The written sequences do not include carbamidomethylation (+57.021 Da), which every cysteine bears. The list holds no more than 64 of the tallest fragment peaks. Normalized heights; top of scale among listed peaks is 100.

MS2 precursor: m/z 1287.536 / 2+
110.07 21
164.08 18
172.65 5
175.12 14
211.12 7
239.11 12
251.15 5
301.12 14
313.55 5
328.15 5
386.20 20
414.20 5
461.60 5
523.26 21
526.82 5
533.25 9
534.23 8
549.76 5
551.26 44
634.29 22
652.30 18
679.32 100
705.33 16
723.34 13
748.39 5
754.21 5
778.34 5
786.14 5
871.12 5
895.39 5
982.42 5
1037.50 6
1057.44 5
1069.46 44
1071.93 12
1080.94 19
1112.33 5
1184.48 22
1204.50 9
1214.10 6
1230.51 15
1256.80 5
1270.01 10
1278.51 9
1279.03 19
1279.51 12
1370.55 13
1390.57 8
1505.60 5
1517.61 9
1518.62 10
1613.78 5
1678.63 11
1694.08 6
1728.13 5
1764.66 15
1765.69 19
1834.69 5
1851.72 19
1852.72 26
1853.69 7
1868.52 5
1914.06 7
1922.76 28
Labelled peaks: 679.32 (y6) | 1069.46 (y10) | 551.26 (b6) | 1922.76 (y17) | 1852.72 (y16 isotope) | 1184.48 (y11) | 634.29 (b7-H2O) | 523.26 (a6) | 110.07 (immonium H) | 386.20 (a5) | 1851.72 (y16) | 1080.94 (y19++) | 1279.03 (precursor-NH3++) | 652.30 (b7) | 705.33 (b8-H2O) | 1764.66 (y15) | 175.12 (y1) | 301.12 (b4) | 723.34 (b8) | 1370.55 (y12) | 1071.93 (y19-H2O++) | 239.11 (internal HT) | 1518.62 (y13 isotope) | 1204.50 (b12) | 1517.61 (y13) | 533.25 (b6-H2O) | 1278.51 (precursor-H2O++) | 1390.57 (b13) | 534.23 (b6-NH3) | 211.12 (internal HT-CO) | 414.20 (b5) | 982.42 (y9) | 1834.69 (y16-NH3) | 1505.60 (b14) | 1057.44 (b11) | 251.15 (internal LH) | 895.39 (y8)
Proposed sequence: N(deam)GAGLHTASSCFWDSSTDGSCTVR
Conf.: 0.99
Modifications: deamidation on N1 | Theoretical neutral mass: 2573.0547 Da | Intensity explained: 76% | Protein match: Dynein light chain Tctex-type 1 (DYNLT1, P63172) | Species: Homo sapiens | Measured neutral mass: 2573.057 Da | Stretches of unproven order: N1-G4, S10-C11, T17-D18, G19-V23

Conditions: Sampled organism(s): Homo sapiens. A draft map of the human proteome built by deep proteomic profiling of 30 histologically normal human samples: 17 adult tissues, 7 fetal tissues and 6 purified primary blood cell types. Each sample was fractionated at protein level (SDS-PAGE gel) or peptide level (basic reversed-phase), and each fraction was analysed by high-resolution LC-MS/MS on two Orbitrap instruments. Experimental condition: clinical group: histologically normal; time: adult; material: testis; extract: basic reversed-phase peptide fractionation; method: basic reversed-phase fractionation, LTQ Orbitrap Elite; fraction: 09. Proteolysis: trypsin. Peptides were fragmented with HCD.